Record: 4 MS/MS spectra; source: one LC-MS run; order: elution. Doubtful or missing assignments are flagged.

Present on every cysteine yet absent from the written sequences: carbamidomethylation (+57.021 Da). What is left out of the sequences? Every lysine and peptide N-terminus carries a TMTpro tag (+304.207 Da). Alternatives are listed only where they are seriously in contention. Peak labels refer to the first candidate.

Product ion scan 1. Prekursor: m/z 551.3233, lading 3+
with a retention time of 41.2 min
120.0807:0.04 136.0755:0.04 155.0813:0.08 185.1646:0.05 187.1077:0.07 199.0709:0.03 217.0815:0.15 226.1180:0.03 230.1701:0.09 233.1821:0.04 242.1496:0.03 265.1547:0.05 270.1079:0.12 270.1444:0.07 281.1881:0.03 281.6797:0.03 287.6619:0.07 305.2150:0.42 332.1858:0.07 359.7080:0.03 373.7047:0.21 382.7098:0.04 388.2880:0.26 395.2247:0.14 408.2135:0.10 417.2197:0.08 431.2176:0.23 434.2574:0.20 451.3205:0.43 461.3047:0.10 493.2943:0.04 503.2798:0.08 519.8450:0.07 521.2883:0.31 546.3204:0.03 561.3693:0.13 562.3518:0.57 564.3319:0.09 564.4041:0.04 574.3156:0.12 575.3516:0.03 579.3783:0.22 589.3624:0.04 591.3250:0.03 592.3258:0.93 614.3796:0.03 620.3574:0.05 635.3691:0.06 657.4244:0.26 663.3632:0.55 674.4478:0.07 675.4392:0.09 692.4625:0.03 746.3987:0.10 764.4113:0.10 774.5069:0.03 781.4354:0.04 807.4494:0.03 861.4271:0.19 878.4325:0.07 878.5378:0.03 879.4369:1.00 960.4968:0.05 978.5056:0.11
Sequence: not identified

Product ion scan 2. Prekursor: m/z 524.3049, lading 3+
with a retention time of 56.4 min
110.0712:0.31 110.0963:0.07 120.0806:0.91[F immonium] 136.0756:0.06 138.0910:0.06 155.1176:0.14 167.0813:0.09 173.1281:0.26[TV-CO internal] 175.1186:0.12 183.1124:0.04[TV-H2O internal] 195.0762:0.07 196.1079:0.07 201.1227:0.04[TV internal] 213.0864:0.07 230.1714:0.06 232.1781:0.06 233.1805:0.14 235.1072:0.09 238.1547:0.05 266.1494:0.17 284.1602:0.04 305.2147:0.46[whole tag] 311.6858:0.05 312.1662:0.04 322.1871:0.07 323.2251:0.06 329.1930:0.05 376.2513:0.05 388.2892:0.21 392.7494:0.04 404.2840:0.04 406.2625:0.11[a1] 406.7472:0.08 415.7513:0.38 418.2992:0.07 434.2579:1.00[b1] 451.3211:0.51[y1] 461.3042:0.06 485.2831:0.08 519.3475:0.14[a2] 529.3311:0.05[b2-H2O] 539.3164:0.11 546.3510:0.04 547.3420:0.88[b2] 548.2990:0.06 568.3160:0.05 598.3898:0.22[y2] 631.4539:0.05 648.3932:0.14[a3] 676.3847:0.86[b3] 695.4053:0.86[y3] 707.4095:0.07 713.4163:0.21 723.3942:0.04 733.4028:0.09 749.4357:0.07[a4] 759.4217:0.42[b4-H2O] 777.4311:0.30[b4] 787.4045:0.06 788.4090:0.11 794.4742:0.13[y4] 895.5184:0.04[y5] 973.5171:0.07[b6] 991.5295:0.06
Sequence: ELETVD[Dehydrated]FK
Match confidence: 85%
Not ruled out: n/a
Modified residues: dehydration on D6
Chemical formula: C60[13C]14H117N11[15N]4O21
Source protein: Serpin B5 (SERPINB5, P36952)
Position in protein: 115-122

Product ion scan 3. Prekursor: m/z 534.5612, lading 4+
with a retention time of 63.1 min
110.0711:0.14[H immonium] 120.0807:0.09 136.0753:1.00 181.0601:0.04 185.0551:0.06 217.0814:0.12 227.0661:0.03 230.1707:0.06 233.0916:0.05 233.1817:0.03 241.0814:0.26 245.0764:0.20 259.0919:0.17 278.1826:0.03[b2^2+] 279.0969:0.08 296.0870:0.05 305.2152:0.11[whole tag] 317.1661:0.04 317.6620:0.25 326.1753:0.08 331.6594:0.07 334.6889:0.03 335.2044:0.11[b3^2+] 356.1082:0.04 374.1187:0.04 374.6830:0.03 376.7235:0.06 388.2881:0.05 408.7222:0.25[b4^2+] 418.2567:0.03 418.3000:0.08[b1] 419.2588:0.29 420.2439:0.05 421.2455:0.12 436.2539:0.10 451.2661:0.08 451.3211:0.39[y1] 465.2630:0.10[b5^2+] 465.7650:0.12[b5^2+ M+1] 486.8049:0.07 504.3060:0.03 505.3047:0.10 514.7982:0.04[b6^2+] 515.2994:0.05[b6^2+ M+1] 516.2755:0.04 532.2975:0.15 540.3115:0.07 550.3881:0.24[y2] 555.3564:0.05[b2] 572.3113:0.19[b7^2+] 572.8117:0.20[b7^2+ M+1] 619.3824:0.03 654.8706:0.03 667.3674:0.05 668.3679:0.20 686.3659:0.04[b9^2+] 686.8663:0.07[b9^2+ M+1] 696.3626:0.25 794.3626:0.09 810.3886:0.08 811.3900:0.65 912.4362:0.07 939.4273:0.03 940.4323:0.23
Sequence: LHNM[Oxidation]IVDLDNVVK via the M+1 peak
Match confidence: 99%
Not ruled out: n/a
Modified residues: oxidation on M4
Chemical formula: C82[13C]14H162N20[15N]4O27S
Source protein: MICOS complex subunit MIC60 (IMMT, Q16891)
Position in protein: 331-343

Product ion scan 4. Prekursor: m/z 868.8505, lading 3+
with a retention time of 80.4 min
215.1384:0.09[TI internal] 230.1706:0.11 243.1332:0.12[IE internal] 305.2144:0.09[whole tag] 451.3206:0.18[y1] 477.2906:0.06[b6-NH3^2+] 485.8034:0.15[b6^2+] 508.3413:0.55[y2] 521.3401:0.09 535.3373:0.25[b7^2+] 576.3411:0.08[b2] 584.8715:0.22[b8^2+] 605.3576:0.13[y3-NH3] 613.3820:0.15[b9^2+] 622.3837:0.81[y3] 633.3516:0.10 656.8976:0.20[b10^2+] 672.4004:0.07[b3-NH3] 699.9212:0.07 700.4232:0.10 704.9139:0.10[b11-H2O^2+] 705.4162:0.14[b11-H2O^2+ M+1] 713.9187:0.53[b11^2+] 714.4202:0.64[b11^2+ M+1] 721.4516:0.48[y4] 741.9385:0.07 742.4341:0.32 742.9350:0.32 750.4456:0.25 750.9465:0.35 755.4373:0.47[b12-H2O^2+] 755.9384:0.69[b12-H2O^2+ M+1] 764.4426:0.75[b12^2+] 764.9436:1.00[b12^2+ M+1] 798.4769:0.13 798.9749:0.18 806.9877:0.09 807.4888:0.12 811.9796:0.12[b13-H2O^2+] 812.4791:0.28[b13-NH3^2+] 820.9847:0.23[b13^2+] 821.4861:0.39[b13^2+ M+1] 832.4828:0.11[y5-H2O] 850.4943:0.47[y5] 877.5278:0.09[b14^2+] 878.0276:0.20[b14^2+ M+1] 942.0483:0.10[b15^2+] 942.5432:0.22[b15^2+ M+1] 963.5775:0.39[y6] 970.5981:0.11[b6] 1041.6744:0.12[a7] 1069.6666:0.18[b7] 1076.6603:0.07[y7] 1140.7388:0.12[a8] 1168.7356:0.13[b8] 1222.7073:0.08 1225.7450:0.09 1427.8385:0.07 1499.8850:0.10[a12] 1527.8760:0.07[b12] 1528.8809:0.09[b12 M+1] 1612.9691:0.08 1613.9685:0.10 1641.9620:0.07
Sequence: DRLPLAVVGSNTIIEVNGK via the M+1 peak
Match confidence: 90%
Not ruled out: n/a
Modified residues: only the fixed ones
Chemical formula: C103[13C]14H201N27[15N]4O34
Source protein: Septin-7 (SEPTIN7, Q16181)
Position in protein: 242-260

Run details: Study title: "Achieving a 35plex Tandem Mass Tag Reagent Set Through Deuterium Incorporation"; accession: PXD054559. This sample is of Homo sapiens origin. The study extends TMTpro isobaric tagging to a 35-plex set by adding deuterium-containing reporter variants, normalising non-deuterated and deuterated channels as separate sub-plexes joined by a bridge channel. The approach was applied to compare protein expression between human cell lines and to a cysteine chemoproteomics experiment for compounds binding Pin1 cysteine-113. Recorded for this sample: material: cells. Digested with trypsin. Fragmented using HCD.